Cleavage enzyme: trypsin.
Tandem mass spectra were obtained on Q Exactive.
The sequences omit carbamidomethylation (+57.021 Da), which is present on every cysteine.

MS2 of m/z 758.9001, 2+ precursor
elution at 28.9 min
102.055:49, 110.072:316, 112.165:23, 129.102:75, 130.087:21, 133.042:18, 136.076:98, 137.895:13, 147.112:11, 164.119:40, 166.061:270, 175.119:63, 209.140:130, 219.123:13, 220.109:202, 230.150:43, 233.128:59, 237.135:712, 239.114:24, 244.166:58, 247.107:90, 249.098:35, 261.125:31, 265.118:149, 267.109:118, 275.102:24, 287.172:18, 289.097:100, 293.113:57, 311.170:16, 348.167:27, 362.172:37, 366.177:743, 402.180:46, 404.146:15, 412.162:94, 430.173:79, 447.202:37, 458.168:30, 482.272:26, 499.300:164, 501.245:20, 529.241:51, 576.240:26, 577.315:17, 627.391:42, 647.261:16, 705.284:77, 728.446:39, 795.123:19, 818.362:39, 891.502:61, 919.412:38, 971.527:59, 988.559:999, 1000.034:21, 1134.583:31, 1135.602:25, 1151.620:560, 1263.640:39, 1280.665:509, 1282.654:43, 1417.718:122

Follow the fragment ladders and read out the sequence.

Precursor m/z 758.9001, charge 2+, neutral mass 1515.786 Da.

With water plus a proton (19.018) as the starting point, the y ladder from the C-terminus reads:
y1 175.119: +156.101 = R
y? 499.300: +324.181 = an unread stretch
y? 627.391: +128.091 = K
y? 728.446: +101.055 = T
y? 891.502: +163.056 = Y
y? 988.559: +97.057 = P
y? 1151.620: +163.061 = Y
y? 1280.665: +129.045 = E
y? 1417.718: +137.053 = H
MH+ exceeds the last y ion by 99.07, corresponding to V

The b series is read from the N-terminus and starts from a proton (1.007):
b2 237.135: +236.128 = a mass that would fit H + V
b3 366.177: +129.042 = E
b4 529.241: +163.064 = Y

Reading, N- to C-terminus: VHEYPYTK<gap 324.181>R (unresolved stretches are given as masses).

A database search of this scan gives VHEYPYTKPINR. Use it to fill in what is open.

324.181 Da is PIN, whose residues add up to 324.180.
The peptide's calculated mass is 1515.783 Da.

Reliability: 99%
Ions assigned:
102.055: Imm-E
110.072: Imm-H
136.076: Imm-Y
175.119: y1
209.140: a2
219.123: b2-H2O
230.150: internal-TK
233.128: internal-YP-CO
237.135: b2
239.114: internal-HE-CO
247.107: internal-YT-H2O
249.098: internal-HE-H2O
261.125: internal-YP
265.118: internal-YT
267.109: internal-HE
275.102: internal-EY-H2O
293.113: internal-EY
348.167: b3-H2O
362.172: internal-PYT
366.177: b3
412.162: internal-HEY-H2O
430.173: internal-HEY
482.272: y4-NH3
499.300: y4
501.245: b8-NH3 2+
529.241: b4
627.391: y5
728.446: y6
891.502: y7
971.527: y8-NH3
988.559: y8
1151.620: y9
1263.640: y10-NH3
1280.665: y10
1417.718: y11